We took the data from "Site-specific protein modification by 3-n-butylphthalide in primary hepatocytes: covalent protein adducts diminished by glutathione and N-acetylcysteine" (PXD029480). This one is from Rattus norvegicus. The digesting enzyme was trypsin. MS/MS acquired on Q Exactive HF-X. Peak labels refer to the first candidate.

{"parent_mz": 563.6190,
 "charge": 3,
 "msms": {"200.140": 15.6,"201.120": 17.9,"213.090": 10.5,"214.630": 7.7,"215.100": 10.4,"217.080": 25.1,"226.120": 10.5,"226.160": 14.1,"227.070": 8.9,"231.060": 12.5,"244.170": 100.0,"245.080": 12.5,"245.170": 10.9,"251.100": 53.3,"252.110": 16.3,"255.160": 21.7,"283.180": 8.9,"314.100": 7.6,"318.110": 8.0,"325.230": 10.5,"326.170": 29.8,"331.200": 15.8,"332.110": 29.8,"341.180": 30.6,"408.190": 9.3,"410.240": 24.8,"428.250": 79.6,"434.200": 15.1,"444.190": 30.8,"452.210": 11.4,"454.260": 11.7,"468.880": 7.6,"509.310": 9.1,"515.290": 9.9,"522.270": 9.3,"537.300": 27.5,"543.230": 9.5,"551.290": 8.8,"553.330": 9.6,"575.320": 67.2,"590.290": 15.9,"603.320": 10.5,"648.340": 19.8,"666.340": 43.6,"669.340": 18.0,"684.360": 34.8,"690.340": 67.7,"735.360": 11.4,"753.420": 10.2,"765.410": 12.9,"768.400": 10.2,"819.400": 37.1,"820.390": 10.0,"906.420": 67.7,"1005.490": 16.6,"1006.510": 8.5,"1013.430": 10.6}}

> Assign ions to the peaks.
y2 +PK 244.170, y3 +S 331.200, y4 +P 428.250, y4^2+ 214.630, y5 +F 575.320, y6 +D 690.340, y7 +E 819.400, y8 +S 906.420, y9 +V 1005.490, b6 684.360, y4-H2O 410.240, b2-H2O 213.090, b3-H2O 341.180, b5-H2O 537.300, b6-H2O 666.340, b7-H2O 765.410, int(ED) 245.080, int(SED-H2O) 314.100, int(PVE) 326.170, int(SED) 332.110

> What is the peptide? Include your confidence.
ETKPVEVSEDFPSPK (confidence 99%)

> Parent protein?
Dpy-19 like C-mannosyltransferase 3 (Dpy19l3, D4A9G5), residues 10 to 24.